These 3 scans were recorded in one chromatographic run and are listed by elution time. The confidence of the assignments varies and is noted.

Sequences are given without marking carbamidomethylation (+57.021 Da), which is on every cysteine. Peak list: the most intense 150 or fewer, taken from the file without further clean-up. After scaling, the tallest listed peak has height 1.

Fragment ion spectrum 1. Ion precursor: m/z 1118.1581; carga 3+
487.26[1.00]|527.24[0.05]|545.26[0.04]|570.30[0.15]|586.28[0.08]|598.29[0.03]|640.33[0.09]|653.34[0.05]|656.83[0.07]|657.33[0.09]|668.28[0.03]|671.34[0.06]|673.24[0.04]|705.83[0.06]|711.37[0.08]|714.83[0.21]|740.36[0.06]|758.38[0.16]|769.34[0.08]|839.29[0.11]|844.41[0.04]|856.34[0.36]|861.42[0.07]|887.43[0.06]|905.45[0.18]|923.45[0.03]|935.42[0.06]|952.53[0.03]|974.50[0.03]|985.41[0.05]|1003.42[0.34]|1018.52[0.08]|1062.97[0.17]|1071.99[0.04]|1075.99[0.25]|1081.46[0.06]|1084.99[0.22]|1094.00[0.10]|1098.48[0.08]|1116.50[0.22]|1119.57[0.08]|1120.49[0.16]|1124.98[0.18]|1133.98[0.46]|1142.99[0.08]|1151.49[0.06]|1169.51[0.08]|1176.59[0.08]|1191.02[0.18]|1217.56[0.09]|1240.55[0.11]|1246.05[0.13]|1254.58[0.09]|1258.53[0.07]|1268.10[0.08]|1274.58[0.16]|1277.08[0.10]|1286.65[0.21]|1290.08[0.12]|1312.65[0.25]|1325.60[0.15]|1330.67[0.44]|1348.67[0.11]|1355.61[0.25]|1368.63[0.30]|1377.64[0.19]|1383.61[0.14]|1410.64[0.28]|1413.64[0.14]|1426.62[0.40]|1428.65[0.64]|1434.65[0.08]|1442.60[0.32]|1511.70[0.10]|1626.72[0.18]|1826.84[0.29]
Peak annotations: 487.26 y5, 668.28 y6 +T(ph), 769.34 y7 +T, 856.34 y8 +S, 1003.42 y9 +F, 1116.50 y10 +L, 1217.56 y11 +T, 1274.58 y12 +G, 1428.65 y14 +PG, 714.83 y14^2, 570.30 y6-H3PO4, 671.34 y7-H3PO4, 758.38 y8-H3PO4, 905.45 y9-H3PO4, 985.41 y9-H2O, 1018.52 y10-H3PO4, 1098.48 y10-H2O, 1176.59 y12-H3PO4, 1330.67 y14-H3PO4, 1410.64 y14-H2O, 705.83 y14-H2O^2, 1511.70 y15-H3PO4, 1142.99 y21-H3PO4^2, 640.33 b7-H2O, 711.37 b8-H2O, 1826.84 b17-H3PO4, 1240.55 b23-NH3^2, 673.24 int(PHDYC)
Rank 1: TVAISDAAQLPHDYCTT(ph)PGGTLFSTT(ph)PGGTR
Probability correct: 35%
Next best: T(ph)VAISDAAQLPHDYCTTPGGTLFSTT(ph)PGGTR, probability 20%; TVAIS(ph)DAAQLPHDYCTTPGGTLFSTT(ph)PGGTR, probability 15%; TVAISDAAQLPHDY(ph)CTTPGGTLFSTT(ph)PGGTR, probability 5%; something else, probability 25%
Localization is not certain.
Source protein: Eukaryotic translation initiation factor 4E-binding protein 2 (EIF4EBP2, Q13542)
Protein's organism: Homo sapiens

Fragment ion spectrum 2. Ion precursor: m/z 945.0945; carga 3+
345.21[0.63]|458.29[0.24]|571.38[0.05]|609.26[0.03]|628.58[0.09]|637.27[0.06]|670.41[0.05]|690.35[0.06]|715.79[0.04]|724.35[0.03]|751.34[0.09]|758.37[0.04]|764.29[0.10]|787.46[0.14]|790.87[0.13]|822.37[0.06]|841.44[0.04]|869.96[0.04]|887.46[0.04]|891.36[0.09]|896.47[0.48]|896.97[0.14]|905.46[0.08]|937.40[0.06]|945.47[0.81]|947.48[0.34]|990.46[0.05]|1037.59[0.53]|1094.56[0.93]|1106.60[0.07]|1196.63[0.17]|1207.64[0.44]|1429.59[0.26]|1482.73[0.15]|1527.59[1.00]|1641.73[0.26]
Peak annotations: 345.21 y3 +PTK, 458.29 y4 +L, 571.38 y5 +I, 787.46 y7 +SE, 947.48 y8 +C, 1094.56 y9 +F, 1207.64 y10 +I, 670.41 b6, 1527.59 b13, 764.29 b13^2, 1429.59 b13-H3PO4, 1641.73 b15-H3PO4
Rank 1: KIIVTDS(ph)DDDDDDVIFCSEILPTK
Probability correct: 75%
Next best: KIIVT(ph)DSDDDDDDVIFCSEILPTK, probability 15%
Localization is not certain.
Source protein: Transcriptional regulator Kaiso (ZBTB33, Q86T24)
Protein's organism: Homo sapiens

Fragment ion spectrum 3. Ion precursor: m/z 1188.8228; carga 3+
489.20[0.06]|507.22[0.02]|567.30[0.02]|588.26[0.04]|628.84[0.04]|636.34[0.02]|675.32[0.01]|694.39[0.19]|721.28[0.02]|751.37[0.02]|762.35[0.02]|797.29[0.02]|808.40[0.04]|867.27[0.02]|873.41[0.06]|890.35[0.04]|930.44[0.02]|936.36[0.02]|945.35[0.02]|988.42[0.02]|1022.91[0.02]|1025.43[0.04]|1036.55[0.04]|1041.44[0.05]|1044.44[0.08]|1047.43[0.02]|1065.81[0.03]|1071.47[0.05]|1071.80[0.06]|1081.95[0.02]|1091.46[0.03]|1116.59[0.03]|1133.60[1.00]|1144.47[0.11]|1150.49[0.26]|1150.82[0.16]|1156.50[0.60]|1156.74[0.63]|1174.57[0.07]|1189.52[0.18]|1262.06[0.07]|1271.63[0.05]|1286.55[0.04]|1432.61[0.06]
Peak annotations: 694.39 y6, 1036.55 y9 +NID, 1133.60 y10 +P, 567.30 y10^2, 808.40 y14^2, 930.44 y16^2 +DE, 1071.47 y18^2 +S(ph)D, 945.35 b7, 1116.59 y10-NH3
Rank 1: VDYS(ph)VWDHIEVS(ph)DDEDETHPNIDTASLFR
Probability correct: 35%
Next best: VDY(ph)SVWDHIEVS(ph)DDEDETHPNIDTASLFR, probability 20%; something else, probability 45%
Localization is not certain.

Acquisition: The sample comes from Homo sapiens. Conditions of this sample: strain: P31/FUJ; material: acute myeloid leukaemia cell line cells; health: acute myeloid leukaemia; treatment: cytarabine; dose: 2 µM; time: 24 h; extract: phosphopeptide enrichment (TiO2). The enzyme used for digestion was trypsin. MS/MS acquired on Q Exactive.